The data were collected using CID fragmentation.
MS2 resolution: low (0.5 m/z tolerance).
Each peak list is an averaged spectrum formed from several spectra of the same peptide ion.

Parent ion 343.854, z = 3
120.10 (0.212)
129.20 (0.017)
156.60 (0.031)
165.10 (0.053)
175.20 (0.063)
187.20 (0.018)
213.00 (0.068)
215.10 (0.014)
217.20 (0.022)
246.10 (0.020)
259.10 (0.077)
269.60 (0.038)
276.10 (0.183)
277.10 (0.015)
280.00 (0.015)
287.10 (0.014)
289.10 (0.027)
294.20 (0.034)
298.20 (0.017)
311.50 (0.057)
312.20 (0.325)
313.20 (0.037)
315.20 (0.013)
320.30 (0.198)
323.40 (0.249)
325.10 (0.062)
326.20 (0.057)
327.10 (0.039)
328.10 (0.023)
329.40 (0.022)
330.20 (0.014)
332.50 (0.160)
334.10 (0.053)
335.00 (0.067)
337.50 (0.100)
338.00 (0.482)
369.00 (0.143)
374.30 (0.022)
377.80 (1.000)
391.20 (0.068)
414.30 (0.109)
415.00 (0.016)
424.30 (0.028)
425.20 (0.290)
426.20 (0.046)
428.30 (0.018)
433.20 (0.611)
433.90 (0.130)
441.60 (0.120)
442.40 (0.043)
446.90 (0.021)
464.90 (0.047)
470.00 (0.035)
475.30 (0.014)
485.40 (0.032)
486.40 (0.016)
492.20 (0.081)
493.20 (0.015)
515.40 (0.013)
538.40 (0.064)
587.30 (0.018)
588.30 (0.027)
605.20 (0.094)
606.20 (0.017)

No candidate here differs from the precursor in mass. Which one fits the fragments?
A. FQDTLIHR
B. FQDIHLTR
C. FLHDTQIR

A = FQDTLIHR. Totals of matched b and y ions: 15 for A, 7 for B and 4 for C.

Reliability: 99%
Assigned peaks: 120.10 = Imm-F, 175.20 = y(1), 259.10 = b(2)-NH3, 276.10 = b(2), 312.20 = y(2), 320.30 = y(5)^2+, 338.00 = parent-H2O^3+, 377.80 = y(6)^2+, 391.20 = b(3), 425.20 = y(3), 426.20 = y(3) isotope, 441.60 = y(7)^2+, 492.20 = b(4), 493.20 = b(4) isotope, 538.40 = y(4), 605.20 = b(5), 606.20 = b(5) isotope